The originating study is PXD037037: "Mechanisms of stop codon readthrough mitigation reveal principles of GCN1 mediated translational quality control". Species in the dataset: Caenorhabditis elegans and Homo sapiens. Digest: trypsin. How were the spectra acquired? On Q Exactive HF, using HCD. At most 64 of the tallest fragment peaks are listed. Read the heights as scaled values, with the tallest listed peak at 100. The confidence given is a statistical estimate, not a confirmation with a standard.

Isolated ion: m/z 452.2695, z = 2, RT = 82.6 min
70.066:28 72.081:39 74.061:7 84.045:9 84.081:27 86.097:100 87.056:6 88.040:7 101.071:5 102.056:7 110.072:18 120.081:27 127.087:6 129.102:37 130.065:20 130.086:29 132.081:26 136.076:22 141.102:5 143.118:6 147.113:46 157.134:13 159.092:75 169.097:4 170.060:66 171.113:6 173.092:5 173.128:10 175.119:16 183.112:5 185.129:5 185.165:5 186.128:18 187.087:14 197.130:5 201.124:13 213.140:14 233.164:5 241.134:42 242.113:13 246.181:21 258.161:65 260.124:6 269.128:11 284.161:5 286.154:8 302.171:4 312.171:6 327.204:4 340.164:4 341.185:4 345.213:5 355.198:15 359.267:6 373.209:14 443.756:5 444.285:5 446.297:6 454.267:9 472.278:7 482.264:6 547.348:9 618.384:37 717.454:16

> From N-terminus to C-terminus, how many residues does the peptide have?
The peptide is 8 residues long.

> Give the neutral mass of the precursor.
902.524 Da [(m/z − 1.00728) × 2].

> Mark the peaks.
147.113 y1+ +K, 246.181 y2+ +V, 359.267 y3+ +L, 446.297 y4+ +S, 547.348 y5+ +T, 618.384 y6+ +A, 717.454 y7+ +V, 286.154 b2+ +WV, 129.102 y1-H2O+, 130.086 y1-NH3+, 258.161 a2+, 443.756 precursor-NH3++, 143.118 internal VA-CO, 171.113 internal VA, 173.092 internal AT, 173.128 internal SL-CO, 183.112 internal SL-H2O, 201.124 internal SL, 242.113 internal ATS-H2O, 260.124 internal ATS, 284.161 internal TSL-H2O, 302.171 internal TSL, 373.209 internal ATSL, 72.081 V immonium, 74.061 T immonium, 84.081 K-NH3 immonium, 86.097 L/I immonium, 159.092 W immonium

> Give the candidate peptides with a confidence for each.
WVATSLVK (high, 99%)

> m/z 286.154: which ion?
Peak m/z 286.154 -> b2+: the first 2 residues (WV), charge 1+.

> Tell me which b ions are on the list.
b2.

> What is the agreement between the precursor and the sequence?
The error is +2.1 ppm relative to the theoretical m/z of 452.2686.

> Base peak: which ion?
m/z 86.097 is labelled L/I immonium, which refers to the immonium ion of leucine or isoleucine.